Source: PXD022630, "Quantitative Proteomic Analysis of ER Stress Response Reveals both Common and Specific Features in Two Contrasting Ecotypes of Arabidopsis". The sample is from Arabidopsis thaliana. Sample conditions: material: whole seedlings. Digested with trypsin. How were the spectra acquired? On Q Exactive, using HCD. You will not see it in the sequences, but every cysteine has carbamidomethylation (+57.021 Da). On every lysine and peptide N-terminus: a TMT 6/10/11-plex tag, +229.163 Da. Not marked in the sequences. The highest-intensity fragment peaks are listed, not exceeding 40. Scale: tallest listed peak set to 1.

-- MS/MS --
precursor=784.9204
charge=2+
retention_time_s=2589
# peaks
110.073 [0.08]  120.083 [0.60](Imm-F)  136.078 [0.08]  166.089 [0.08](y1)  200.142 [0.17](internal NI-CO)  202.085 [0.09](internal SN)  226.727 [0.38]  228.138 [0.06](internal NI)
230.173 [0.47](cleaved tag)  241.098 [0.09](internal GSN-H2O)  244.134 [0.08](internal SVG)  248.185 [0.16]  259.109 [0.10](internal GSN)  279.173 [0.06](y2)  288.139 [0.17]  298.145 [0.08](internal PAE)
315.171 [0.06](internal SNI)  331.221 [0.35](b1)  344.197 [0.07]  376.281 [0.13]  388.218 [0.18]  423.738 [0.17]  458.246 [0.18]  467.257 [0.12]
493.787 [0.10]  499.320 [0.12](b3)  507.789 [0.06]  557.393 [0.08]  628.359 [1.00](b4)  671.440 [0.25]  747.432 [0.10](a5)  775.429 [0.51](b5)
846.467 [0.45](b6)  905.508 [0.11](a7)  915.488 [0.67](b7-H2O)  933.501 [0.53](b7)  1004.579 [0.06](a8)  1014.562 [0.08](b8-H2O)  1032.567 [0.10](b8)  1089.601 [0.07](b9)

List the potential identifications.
{"TPAEFASVGSNIF": 0.99}

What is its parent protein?
Glutathione S-transferase DHAR1, mitochondrial (DHAR1, Q9FWR4), residues 91 to 103; the same sequence is also encoded elsewhere (other genes: 2).

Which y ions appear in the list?
y1 and y2.

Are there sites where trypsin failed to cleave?
Zero missed sites.

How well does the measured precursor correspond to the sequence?
+11.3 ppm, based on a calculated m/z of 784.9115.